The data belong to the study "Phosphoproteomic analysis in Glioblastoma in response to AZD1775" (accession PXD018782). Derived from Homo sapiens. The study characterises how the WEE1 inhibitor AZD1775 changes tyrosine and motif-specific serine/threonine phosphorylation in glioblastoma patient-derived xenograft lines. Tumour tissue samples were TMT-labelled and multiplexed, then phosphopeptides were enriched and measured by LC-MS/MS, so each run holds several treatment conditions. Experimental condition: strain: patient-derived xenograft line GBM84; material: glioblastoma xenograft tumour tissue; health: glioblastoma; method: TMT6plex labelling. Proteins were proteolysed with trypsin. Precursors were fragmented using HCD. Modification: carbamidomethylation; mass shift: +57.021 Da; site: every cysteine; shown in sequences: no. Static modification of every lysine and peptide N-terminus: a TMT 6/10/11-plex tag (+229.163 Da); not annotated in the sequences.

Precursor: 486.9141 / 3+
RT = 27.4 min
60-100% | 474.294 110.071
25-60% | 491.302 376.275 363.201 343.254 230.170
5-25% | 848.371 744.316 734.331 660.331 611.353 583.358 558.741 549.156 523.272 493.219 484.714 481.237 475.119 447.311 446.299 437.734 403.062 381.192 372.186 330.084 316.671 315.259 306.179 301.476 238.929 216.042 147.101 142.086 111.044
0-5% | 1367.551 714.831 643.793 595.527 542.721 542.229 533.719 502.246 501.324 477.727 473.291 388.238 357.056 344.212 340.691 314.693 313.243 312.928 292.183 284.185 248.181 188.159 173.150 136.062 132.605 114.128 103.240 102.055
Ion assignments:
110.07 immonium H
216.04 immonium Y(ph)
230.17 intact tag
306.18 b(3)^2+
315.26 a(1)
343.25 b(1)
363.20 b(4)^2+
376.28 y(1)
446.30 a(2)
473.29 y(2)-18
474.29 b(2)
481.24 p-17^3+
484.71 b(5)^2+
491.30 y(2)
493.22 y(5)^2+
533.72 b(6)-17^2+
542.23 b(6)^2+
558.74 y(6)^2+
583.36 a(3)
611.35 b(3)
734.33 y(3)
848.37 y(4)
Ranked matches:
1) IMHNY(+79.97)DK	99%
Mods: phosphorylation on Y5; Matched intensity: 69%; Cleavages seen: 6 of 6; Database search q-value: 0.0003; Taxon: Homo sapiens; Precursor neutral mass: 1457.720 Da; Order not shown by the fragments: none